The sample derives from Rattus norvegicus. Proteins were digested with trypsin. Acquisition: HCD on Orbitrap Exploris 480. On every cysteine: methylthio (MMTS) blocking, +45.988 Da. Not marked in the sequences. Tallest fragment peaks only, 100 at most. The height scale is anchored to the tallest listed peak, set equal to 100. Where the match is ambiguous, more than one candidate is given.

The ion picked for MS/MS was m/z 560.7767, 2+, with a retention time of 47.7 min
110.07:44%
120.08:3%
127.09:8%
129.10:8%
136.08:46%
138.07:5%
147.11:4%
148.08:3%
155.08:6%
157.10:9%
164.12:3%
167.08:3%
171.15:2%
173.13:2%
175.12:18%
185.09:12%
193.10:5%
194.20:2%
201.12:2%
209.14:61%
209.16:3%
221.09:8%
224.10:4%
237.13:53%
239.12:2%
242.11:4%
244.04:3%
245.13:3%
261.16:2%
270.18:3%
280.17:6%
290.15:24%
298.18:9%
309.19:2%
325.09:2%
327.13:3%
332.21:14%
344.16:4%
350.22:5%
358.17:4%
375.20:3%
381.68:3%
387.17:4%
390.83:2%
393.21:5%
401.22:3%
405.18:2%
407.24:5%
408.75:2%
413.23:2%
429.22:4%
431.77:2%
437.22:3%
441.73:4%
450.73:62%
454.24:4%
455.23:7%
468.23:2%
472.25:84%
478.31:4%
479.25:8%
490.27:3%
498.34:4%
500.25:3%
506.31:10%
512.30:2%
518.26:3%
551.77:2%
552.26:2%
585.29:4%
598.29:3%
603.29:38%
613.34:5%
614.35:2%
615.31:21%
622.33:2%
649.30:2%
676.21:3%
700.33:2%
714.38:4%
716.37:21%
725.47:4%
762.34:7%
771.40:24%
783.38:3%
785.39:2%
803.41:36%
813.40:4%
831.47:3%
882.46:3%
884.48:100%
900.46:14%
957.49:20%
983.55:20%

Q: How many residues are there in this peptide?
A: 11 amino acid residues.

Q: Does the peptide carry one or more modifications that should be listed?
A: None to report.

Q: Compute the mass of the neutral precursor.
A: In daltons, 1119.539, from (m/z − 1.00728) × 2.

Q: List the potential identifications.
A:
- YGPSLMPGGNK, 0.99

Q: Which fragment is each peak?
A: 127.09 is internal-GP-28, 129.10 is y1-18, 136.08 is imm Y, 147.11 is y1, 155.08 is internal-GP, 157.10 is internal-PS-28, 167.08 is internal-PS-18, 173.13 is internal-SL-28, 185.09 is internal-PS, 193.10 is a2, 201.12 is internal-SL, 221.09 is b2, 224.10 is internal-GPS-18, 242.11 is internal-GPS, 245.13 is internal-LM, 261.16 is y2, 280.17 is internal-PSL-18, 290.15 is a3, 298.18 is internal-PSL, 358.17 is y4-17, 375.20 is y4, 387.17 is b4-18, 393.21 is y8-18(2+), 405.18 is b4, 429.22 is internal-PSLM, 441.73 is y9-18(2+), 450.73 is y9(2+), 455.23 is y5-17, 472.25 is y5, 479.25 is y10(2+), 490.27 is a5, 500.25 is b5-18, 518.26 is b5, 551.77 is p-18(2+), 552.26 is p-17(2+), 603.29 is y6, 649.30 is b6, 716.37 is y7, 785.39 is y8-18, 803.41 is y8, 882.46 is y9-18, 900.46 is y9, 957.49 is y10
Probably co-isolated: HVLGVPLDDR (2+), giving 175.12 is y1, 237.13 is b2, 350.22 is b3, 407.24 is b4, 506.31 is b5, 615.31 is y5, 714.38 is y6, 771.40 is y7, 831.47 is b8, 884.48 is y8, 983.55 is y9